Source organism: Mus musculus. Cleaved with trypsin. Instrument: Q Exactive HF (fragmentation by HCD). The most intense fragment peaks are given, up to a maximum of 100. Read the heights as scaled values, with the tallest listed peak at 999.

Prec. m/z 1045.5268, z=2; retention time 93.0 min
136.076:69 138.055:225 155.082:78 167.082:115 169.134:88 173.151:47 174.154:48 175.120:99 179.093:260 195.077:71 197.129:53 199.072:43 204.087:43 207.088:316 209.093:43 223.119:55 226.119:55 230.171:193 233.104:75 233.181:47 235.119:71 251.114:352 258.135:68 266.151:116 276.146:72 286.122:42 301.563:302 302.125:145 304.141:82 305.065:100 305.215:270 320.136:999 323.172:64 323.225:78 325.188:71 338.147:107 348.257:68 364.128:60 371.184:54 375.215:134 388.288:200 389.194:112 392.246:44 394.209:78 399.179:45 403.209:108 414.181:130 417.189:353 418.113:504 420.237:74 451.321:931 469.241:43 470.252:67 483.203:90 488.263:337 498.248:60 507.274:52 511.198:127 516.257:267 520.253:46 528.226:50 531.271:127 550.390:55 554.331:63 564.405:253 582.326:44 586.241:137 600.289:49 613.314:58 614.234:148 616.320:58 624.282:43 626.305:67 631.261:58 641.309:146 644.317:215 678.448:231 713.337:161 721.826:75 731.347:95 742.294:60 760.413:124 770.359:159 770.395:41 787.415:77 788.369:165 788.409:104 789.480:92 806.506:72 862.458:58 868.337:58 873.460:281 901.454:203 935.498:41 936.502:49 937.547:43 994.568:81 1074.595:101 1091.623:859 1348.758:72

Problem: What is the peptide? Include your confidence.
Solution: [Acetyl]-AHS[Phospho]PVQSGLPGMQNLK[TMTpro]
Chance of being right: 99%

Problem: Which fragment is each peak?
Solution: 155.082 [int PG], 169.134 [int PV-CO], 197.129 [int PV], 223.119 [a2], 233.104 [b2-H2O], 251.114 [b2], 286.122 [int PGM], 305.065 [int HS[Phospho]], 305.215 [tag ion], 320.136 [b3-H3PO4], 325.188 [int PVQ], 364.128 [int S[Phospho]PV], 414.181 [int PGMQ], 417.189 [b4-H3PO4], 418.113 [b3], 451.321 [y1], 469.241 [int PVQSG], 516.257 [b5-H3PO4], 528.226 [int PGMQN], 564.405 [y2], 582.326 [int PVQSGL], 586.241 [a5], 614.234 [b5], 641.309 [int PGMQNL], 644.317 [b6-H3PO4], 678.448 [y3], 731.347 [b7-H3PO4], 742.294 [b6], 788.369 [b8-H3PO4], 789.480 [y4-NH3], 806.506 [y4], 868.337 [b8-H2O], 901.454 [b9-H3PO4], 937.547 [y5], 994.568 [y6], 1074.595 [y7-NH3], 1091.623 [y7], 1348.758 [y10]

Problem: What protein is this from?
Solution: Serine/threonine-protein kinase 24 (Stk24, Q99KH8), residues 2 to 17.

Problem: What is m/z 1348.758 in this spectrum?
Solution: Peak at m/z 1348.758, assigned y10: the last 10 residues (SGLPGMQNLK), charge 1+.

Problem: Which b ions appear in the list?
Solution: b2, b3, b5 and b6.